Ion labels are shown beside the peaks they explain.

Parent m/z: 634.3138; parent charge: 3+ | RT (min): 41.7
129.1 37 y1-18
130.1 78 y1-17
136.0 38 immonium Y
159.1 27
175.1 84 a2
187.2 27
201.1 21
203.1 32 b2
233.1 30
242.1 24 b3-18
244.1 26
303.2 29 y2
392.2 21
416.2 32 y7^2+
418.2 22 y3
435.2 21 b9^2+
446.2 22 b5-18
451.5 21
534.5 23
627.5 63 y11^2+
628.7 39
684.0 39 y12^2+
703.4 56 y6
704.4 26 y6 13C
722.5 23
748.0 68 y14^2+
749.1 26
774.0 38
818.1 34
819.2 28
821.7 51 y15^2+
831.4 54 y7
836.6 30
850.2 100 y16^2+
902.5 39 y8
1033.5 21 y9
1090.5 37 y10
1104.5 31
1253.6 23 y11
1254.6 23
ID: TTGM(+15.99)GAIYGMAQATIDRK
Assignment confidence: firm
Runners-up: none
Mods: oxidation on M4; Mass error: +0.7 ppm; Share of listed intensity explained: 68%; Backbone bonds with an ion: 12 of 17; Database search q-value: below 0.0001; From protein: Sphingosine-1-phosphate lyase 1 (Sgpl1, Q8R0X7); Protein positions: 519-536

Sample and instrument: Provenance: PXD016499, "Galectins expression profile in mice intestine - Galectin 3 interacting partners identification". Species sampled: Mus musculus. The sample: strain: C57BL/6; material: jejunum enterocytes. Proteins were cut into peptides with trypsin. Frag. method: HCD. Fragments were measured at unit resolution, so match them within 0.5 m/z.